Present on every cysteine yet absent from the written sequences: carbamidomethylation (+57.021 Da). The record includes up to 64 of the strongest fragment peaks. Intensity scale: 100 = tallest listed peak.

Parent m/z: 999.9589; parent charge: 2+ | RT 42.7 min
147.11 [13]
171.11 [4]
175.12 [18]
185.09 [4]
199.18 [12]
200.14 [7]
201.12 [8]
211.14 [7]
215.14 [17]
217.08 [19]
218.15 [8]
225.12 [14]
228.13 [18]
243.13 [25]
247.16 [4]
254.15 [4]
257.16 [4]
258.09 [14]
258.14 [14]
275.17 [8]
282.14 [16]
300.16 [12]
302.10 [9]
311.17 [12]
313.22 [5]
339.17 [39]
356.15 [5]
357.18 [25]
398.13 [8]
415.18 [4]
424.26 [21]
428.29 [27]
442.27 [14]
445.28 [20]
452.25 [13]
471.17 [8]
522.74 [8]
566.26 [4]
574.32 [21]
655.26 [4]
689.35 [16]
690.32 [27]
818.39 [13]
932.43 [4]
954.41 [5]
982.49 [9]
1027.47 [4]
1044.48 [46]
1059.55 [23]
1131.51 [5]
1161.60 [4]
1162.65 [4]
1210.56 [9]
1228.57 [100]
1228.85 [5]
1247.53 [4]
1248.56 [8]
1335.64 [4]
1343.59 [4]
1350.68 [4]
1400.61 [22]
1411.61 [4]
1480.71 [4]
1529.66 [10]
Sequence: ELGGLEGDPSPEEDEGIQK (0.99)
Modifications: none | Formula: C83H131N21O36 | Theoretical neutral mass: 1997.9066 Da | Matched intensity: 64% | Protein: Protein canopy homolog 3 (CNPY3, Q9BT09)
Annotation:
  147.11 y(1)
  171.11 int(LG)
  185.09 int(PS)
  215.14 a(2)
  225.12 b(2)-H2O
  228.13 int(LGG)
  243.13 b(2)
  257.16 y(2)-H2O
  258.14 y(2)-NH3
  275.17 y(2)
  282.14 b(3)-H2O
  300.16 b(3)
  302.10 int(EGD)
  339.17 b(4)-H2O
  356.15 int(PEE)
  357.18 b(4)
  415.18 int(LEGD)
  445.28 y(4)
  452.25 b(5)-H2O
  471.17 int(PEED)
  522.74 y(9)^2
  566.26 y(10)^2
  574.32 y(5)
  655.26 int(PSPEED)
  689.35 y(6)
  818.39 y(7)
  1044.48 y(9)
  1131.51 y(10)
  1210.56 y(11)-H2O
  1228.57 y(11)
  1343.59 y(12)
  1400.61 y(13)
  1529.66 y(14)

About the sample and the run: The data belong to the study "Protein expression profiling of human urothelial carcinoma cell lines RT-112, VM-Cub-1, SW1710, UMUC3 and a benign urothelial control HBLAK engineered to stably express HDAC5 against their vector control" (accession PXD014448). Taxon: Homo sapiens. Sample conditions: strain: UM-UC-3; material: cultured cells; genotype: empty vector control; health: urothelial carcinoma; medium: DMEM GlutaMAX with 10% fetal calf serum. Cleavage enzyme: trypsin. Note that the data were acquired on Q Exactive with HCD fragmentation.